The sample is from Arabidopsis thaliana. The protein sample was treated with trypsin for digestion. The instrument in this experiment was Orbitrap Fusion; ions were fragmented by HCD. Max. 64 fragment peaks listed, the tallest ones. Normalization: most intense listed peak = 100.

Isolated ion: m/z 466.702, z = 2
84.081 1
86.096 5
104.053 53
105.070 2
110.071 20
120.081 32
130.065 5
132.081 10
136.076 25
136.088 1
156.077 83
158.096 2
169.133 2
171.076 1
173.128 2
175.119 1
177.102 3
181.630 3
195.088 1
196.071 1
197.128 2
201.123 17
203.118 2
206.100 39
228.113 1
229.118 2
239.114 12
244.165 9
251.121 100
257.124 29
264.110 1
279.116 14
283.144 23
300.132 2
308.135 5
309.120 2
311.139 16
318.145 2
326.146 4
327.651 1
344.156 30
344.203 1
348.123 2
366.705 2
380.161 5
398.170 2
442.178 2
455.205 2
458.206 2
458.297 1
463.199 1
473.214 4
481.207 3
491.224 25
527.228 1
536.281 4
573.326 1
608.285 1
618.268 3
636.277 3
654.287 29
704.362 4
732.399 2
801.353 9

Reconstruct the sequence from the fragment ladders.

The precursor, m/z 466.702 with charge state 2+, has neutral mass 931.389 Da.

The y-ion series, read from the C-terminus, with a start of 19.018 (water plus a proton):
y1 156.077: +137.059 = H
y2 257.124: +101.047 = T
y3 344.156: +87.032 = S
y4 491.224: +147.068 = F
y5 654.287: +163.063 = Y
y6 801.353: +147.066 = F
The whole peptide (MH+) lies 131.04 above the last y ion, matching M

For the b series, read from the N-terminus and start from a proton (1.007):
b2 279.116: +278.109 = perhaps D + Y, or F + M (order unknown)
b3 442.178: +163.062 = Y

The peptide that matches is MFYFSTH, with a calculated mass of 931.390 Da.

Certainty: 99%
Peak annotations: 104.053 [imm. M], 110.071 [imm. H], 120.081 [imm. F], 136.076 [imm. Y], 156.077 [y_1], 239.114 [y_2-H2O], 251.121 [a_2], 257.124 [y_2], 279.116 [b_2], 283.144 [int FY-CO], 311.139 [int FY], 326.146 [y_3-H2O], 327.651 [y_5²⁺], 344.156 [y_3], 380.161 [int YFS-H2O], 398.170 [int YFS], 442.178 [b_3], 458.206 [int FYF], 473.214 [y_4-H2O], 491.224 [y_4], 636.277 [y_5-H2O], 654.287 [y_5], 801.353 [y_6]